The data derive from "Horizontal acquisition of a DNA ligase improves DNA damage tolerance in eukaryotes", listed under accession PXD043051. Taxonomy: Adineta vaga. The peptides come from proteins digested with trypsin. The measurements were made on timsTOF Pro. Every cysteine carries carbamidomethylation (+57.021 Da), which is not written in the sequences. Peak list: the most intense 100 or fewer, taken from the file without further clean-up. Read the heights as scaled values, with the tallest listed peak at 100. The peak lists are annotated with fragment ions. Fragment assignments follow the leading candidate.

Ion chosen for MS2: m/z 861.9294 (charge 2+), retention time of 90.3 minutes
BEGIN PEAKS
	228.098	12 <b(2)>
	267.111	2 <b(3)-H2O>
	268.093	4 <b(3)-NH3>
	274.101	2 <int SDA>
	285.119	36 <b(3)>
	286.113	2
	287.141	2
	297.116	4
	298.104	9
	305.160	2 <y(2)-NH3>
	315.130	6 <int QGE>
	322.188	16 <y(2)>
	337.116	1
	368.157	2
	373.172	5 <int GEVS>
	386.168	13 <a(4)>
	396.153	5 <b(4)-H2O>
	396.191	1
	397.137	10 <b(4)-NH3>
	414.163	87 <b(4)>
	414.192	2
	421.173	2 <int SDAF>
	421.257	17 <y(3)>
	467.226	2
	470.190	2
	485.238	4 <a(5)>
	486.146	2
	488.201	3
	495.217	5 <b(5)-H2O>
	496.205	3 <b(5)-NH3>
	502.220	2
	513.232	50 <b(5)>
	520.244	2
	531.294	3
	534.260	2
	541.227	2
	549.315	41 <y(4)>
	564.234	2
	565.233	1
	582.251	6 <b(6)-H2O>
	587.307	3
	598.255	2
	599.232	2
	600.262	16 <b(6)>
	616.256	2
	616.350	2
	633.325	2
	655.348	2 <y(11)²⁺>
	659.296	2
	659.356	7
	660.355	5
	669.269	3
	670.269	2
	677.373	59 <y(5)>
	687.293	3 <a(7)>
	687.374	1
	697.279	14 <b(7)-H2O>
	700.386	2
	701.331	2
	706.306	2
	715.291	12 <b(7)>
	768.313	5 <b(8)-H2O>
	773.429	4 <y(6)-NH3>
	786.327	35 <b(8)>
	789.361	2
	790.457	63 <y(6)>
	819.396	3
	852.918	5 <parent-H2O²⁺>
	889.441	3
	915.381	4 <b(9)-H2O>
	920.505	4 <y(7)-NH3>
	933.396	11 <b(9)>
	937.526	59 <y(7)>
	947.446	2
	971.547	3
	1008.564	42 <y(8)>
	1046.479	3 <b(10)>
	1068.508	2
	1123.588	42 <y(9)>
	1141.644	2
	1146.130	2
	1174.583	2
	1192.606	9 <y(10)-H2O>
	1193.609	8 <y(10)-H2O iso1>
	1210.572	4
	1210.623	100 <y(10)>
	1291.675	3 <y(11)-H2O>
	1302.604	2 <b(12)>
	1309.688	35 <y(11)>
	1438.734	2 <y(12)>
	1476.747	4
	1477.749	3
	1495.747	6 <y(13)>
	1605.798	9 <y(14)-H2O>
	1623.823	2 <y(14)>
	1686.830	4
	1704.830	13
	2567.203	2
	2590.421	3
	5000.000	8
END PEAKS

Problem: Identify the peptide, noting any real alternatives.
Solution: (+42.01)-GQGEVSDAFLQQVFR (prob. 99%)

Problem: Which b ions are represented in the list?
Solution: b2, b3, b4, b5, b6, b7, b8, b9, b10 and b12.

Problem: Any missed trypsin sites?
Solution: No, none.